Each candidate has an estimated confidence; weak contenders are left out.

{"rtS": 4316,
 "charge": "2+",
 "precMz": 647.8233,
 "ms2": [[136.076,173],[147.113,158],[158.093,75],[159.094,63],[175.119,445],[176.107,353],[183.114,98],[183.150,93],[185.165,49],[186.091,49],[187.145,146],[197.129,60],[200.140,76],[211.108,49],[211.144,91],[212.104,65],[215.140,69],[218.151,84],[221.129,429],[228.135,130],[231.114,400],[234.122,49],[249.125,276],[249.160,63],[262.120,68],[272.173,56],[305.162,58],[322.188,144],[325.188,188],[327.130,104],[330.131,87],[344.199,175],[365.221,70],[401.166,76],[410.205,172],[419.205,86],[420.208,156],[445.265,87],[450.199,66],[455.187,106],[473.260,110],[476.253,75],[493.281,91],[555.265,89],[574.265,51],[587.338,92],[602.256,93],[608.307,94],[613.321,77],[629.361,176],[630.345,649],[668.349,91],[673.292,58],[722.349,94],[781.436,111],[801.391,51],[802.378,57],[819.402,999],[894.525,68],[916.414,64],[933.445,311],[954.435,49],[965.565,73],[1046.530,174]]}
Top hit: FTLNPNDQFAK
Probability: 0.99
Mods: none
Molecular formula: C59H87N15O18
Mass error: -2.6 ppm
Intensity explained: 52%
Source protein: Immune-related protein 2 (irp2, G3DT16)
Organism: Bombyx mori
Neutral mass: 1293.632 Da
Identified fragments: 147.113 = y1 | 218.151 = y2 | 365.221 = y3 | 493.281 = y4 | 608.307 = y5 | 722.349 = y6 | 819.402 = y7 | 410.205 = y7++ | 933.445 = y8 | 1046.530 = y9 | 249.125 = b2 | 476.253 = b4 | 802.378 = b7 | 200.140 = y2-H2O | 801.391 = y7-H2O | 916.414 = y8-NH3 | 231.114 = b2-H2O | 344.199 = b3-H2O | 221.129 = a2 | 187.145 = int TL-CO | 197.129 = int TL-H2O | 212.104 = int NP | 215.140 = int TL | 228.135 = int LN | 325.188 = int LNP | 327.130 = int PND | 602.256 = int PNDQF

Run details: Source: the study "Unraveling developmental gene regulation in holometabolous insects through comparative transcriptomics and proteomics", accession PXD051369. Sampled organism(s): Bombyx mori. The sample: material: whole animal; time: pupa, day 3 post-pupation; stage: pupa. The enzyme used for digestion was trypsin. How were the spectra acquired? On Orbitrap Exploris 480, using HCD.